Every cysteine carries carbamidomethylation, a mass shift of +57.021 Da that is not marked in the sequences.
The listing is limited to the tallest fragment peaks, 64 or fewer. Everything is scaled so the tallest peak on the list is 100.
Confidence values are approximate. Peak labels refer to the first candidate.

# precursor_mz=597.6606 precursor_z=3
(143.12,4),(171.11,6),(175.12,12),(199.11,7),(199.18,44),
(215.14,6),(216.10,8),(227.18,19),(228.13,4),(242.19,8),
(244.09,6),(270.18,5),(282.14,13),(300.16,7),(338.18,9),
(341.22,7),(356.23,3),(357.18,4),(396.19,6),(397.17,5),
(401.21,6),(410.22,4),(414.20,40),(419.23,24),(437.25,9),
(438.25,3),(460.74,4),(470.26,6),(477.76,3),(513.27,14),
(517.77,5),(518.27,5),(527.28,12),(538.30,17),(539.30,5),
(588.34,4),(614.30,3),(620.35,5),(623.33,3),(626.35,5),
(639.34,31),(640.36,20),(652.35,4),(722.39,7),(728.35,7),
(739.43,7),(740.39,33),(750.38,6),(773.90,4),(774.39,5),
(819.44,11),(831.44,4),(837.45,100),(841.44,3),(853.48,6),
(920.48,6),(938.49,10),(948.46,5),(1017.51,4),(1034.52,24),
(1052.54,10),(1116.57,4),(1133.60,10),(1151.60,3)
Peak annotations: 837.45 -> y7, 199.18 -> a2, 414.20 -> NEK[Acetyl] internal, 740.39 -> y6, 639.34 -> y5, 1034.52 -> y9-H2O, 419.23 -> y7++, 640.36 -> b5, 227.18 -> b2, 538.30 -> y4, 513.27 -> NEK[Acetyl]V internal, 282.14 -> EK[Acetyl]-H2O internal, 175.12 -> y1, 527.28 -> LNEK[Acetyl] internal, 819.44 -> y7-H2O, 1052.54 -> y9, 1133.60 -> y10-H2O, 938.49 -> y8, 437.25 -> y3, 338.18 -> y2, 242.19 -> K[Acetyl]V-CO internal, 216.10 -> NT internal, 300.16 -> EK[Acetyl] internal, 722.39 -> y6-H2O, 341.22 -> b3, 739.43 -> b6, 199.11 -> TP internal, 470.26 -> b4, 244.09 -> NE internal, 396.19 -> NEK[Acetyl]-H2O internal, 920.48 -> y8-H2O, 171.11 -> TP-CO internal, 853.48 -> b7, 270.18 -> K[Acetyl]V internal, 518.27 -> y9-H2O++ iso1, 517.77 -> y9-H2O++, 774.39 -> y13-NH3++, 410.22 -> y7-H2O++, 460.74 -> y8-H2O++, 143.12 -> Imm-K(ac), 652.35 -> y11-H2O++, 357.18 -> LNE internal, 773.90 -> y13-H2O++, 228.13 -> LN internal, 477.76 -> b8++, 1151.60 -> y10
Top candidate: ILNEK[Acetyl]VNTPTTTVYR, 0.55; [Acetyl]-ILNEKVNTPTTTVYR, 0.45
These differ only in where the modification sits.
Source protein: Threonine--tRNA ligase 1, cytoplasmic (TARS1, P26639)
Residues: 239-253
Species: Homo sapiens

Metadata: Species: Homo sapiens. A COFRADIC protocol is applied to enrich ubiquitinated peptides from a native human Jurkat cell lysate and map endogenous ubiquitination sites without tagged ubiquitin or remnant antibodies. A single lysate was processed and its COFRADIC fractions were analysed separately by LC-MS/MS. Sample details: run type: fraction series; strain: Jurkat; material: cell lysate; extract: ubiquitinated peptides (COFRADIC enrichment); method: Q Exactive. Protease used: trypsin. Precursor fragmentation: HCD.